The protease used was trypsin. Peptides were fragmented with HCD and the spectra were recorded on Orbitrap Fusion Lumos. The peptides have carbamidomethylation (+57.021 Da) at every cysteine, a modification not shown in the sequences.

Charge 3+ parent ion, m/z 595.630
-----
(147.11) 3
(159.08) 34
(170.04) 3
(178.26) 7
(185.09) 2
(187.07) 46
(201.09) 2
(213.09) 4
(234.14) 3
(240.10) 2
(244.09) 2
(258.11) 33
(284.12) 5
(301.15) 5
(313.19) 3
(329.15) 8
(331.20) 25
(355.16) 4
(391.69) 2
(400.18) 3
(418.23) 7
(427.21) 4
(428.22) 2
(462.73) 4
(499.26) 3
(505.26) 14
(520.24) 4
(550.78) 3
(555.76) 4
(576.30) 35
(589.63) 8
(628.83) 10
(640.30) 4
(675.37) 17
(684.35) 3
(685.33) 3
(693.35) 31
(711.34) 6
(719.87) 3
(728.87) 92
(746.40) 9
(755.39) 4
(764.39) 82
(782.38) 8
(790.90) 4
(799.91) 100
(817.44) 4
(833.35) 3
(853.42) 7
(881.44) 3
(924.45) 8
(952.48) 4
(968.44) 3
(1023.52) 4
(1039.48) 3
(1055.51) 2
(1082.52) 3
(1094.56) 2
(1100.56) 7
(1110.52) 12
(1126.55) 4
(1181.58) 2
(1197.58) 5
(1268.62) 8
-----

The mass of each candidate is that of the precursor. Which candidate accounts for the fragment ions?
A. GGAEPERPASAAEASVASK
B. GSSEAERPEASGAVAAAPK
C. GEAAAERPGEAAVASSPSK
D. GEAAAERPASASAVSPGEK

Best fit: C
Counting the matched b and y ions gives 2 for A, 1 for B, 28 for C and 18 for D.

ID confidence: 0.99
Interpreted peaks:
147.11: y1
234.14: y2
331.20: y3
418.23: y4
505.26: y5
576.30: y6
675.37: y7
746.40: y8
817.44: y9
1100.56: y12
550.78: y12^2
628.83: y13^2
693.35: y14^2
728.87: y15^2
764.39: y16^2
799.91: y17^2
187.07: b2
258.11: b3
329.15: b4
400.18: b5
685.33: b7
782.38: b8
391.69: b8^2
968.44: b10
1039.48: b11
520.24: b11^2
1110.52: b12
555.76: b12^2
313.19: y3-H2O
684.35: y14-H2O^2
719.87: y15-H2O^2
755.39: y16-H2O^2
790.90: y17-H2O^2
240.10: b3-H2O
159.08: a2
301.15: a4
1082.52: a12
589.63: precursor-H2O^3
185.09: SP internal
201.09: EA internal
284.12: PGE internal
355.16: PGEA internal
428.22: AAER internal